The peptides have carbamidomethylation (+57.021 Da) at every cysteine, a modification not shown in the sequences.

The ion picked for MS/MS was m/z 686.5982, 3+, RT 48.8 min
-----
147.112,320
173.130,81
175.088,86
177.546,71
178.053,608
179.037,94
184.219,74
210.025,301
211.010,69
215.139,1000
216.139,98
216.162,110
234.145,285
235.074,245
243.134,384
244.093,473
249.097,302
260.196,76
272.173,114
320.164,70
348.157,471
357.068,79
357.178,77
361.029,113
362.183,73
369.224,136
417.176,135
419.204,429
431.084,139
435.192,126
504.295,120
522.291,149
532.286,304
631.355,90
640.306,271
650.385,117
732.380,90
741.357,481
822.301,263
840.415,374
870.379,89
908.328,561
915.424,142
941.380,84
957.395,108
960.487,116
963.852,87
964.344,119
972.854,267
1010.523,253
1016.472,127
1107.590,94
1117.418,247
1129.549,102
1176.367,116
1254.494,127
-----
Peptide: IEGDEEMHCSDDGFW(ox)SK
Confidence: 70%
Fragment ions: 147.112 is y1, 234.145 is y2, 640.306 is y5, 870.379 is y7, 957.395 is y8, 1117.418 is y9, 1254.494 is y10, 822.301 is y13^2+, 908.328 is y15^2+, 972.854 is y16^2+, 243.134 is b2, 941.380 is b8, 963.852 is y16-18^2+, 964.344 is y16-17^2+, 215.139 is a2

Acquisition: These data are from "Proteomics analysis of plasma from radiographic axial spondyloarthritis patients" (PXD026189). The analysed material came from Homo sapiens. The sample: material: depleted plasma; treatment: adalimumab; clinical group: axial spondyloarthritis, non-responder. Digested with trypsin. Recorded on Q Exactive HF.